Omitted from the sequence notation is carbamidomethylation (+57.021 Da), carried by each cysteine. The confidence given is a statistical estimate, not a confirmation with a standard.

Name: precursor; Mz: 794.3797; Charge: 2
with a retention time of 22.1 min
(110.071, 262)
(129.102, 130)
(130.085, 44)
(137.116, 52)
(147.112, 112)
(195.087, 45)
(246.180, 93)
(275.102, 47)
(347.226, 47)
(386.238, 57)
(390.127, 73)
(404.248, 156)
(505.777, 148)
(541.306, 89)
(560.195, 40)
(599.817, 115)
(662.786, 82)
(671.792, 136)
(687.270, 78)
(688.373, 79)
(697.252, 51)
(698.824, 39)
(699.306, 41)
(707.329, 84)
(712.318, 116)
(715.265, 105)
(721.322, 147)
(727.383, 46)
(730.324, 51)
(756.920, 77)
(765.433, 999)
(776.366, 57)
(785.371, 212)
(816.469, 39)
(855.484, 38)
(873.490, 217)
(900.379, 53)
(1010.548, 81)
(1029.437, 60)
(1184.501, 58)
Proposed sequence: [Gln->pyro-Glu]-QYDSTHGKFHGTVK
Chance of being right: 0.99
Chemical formula: C71H102N20O22
Monoisotopic mass: 1586.7478 Da
Intensity explained: 68%
Bond coverage: 11 of 13
Source protein: Glyceraldehyde-3-phosphate dehydrogenase (GAPDH, P04406)
Protein positions: 48-61
Organism: Homo sapiens
Observed mass: 1586.745 Da
Peak annotations: 110.071: immonium H | 129.102: y1-H2O | 130.085: y1-NH3 | 147.112: y1 | 195.087: int. HG | 246.180: y2 | 275.102: b2 | 347.226: y3 | 386.238: y4-H2O | 390.127: b3 | 404.248: y4 | 505.777: y9²⁺ | 541.306: y5 | 560.195: b5-H2O | 599.817: y11²⁺ | 662.786: b12-H2O²⁺ | 671.792: b12²⁺ | 687.270: a6 | 688.373: y6 | 697.252: b6-H2O | 712.318: b13-H2O²⁺ | 715.265: b6 | 721.322: b13²⁺ | 785.371: parent-H2O²⁺ | 816.469: y7 | 855.484: y8-H2O | 873.490: y8 | 900.379: b8 | 1010.548: y9 | 1029.437: b9-H2O | 1184.501: b10

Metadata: The specimen is from Homo sapiens. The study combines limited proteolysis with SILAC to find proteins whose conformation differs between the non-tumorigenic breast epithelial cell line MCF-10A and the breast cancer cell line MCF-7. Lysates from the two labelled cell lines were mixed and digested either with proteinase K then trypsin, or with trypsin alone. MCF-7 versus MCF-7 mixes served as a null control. Sample details: material: cell lysate; method: SILAC, Q Exactive; silac pair: MCF-10A vs MCF-7. MS/MS fragmentation: HCD.